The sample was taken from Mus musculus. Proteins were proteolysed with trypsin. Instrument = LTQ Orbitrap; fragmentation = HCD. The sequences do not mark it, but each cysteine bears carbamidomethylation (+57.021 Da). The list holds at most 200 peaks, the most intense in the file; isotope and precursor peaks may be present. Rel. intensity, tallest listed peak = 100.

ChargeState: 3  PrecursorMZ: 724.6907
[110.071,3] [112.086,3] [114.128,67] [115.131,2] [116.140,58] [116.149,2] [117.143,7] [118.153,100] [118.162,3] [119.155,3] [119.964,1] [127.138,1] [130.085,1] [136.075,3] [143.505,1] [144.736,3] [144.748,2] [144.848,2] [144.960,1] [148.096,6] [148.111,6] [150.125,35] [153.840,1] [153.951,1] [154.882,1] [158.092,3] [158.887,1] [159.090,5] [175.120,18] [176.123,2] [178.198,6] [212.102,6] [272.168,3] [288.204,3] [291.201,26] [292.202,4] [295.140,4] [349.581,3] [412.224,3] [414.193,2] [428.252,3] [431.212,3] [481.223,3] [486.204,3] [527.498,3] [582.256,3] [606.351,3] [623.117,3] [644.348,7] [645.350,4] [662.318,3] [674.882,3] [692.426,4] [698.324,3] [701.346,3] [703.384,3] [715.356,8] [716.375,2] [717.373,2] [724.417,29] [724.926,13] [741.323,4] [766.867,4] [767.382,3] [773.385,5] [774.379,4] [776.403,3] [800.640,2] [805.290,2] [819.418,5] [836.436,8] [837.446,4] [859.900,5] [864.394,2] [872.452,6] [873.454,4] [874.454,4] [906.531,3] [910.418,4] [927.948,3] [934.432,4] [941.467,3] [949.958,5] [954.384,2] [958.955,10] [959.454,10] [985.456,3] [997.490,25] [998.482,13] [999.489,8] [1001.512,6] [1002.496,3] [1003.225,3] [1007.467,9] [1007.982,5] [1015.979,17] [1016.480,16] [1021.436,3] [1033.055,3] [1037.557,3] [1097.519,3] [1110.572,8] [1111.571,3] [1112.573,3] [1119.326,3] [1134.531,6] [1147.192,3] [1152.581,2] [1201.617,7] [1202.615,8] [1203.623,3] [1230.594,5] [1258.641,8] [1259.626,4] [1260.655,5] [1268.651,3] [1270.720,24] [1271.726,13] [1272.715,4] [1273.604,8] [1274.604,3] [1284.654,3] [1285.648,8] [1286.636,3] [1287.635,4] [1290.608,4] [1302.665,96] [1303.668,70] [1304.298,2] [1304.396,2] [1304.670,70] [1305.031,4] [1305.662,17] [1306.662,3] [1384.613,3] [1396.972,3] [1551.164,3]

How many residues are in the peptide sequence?
Number of residues: 18.

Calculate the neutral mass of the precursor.
With 1.00728 as the proton mass, (m/z − 1.00728) × 3 = 2171.050 Da.

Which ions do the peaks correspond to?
[(175.120, "y1 +R"), (606.351, "y5"), (836.436, "y7 +TE"), (1290.608, "y11"), (766.867, "y13 2+ +NQ"), (859.900, "y14 2+ +W"), (910.418, "y15 2+ +T"), (958.955, "y16 2+ +P"), (1015.979, "y17 2+ +N"), (158.092, "y1-NH3"), (717.373, "y6-H2O"), (819.418, "y7-NH3"), (934.432, "y8-NH3"), (1273.604, "y11-NH3"), (949.958, "y16-H2O 2+"), (1007.467, "y17-NH3 2+"), (114.128, "a1"), (112.086, "imm(R-NH3)"), (159.090, "imm(W)"), (115.131, "a1 isotope"), (176.123, "y1 isotope"), (837.446, "y7 isotope"), (959.454, "y16 2+ isotope"), (1016.480, "y17 2+ isotope"), (1274.604, "y11-NH3 isotope")]

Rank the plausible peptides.
[Dimethyl]-LNPTWNQPNQDTEAGFRR (strong)

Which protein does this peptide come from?
MYG1 exonuclease (Myg1, Q9JK81), residues 201 to 218.

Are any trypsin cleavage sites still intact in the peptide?
The count is 1, after R17.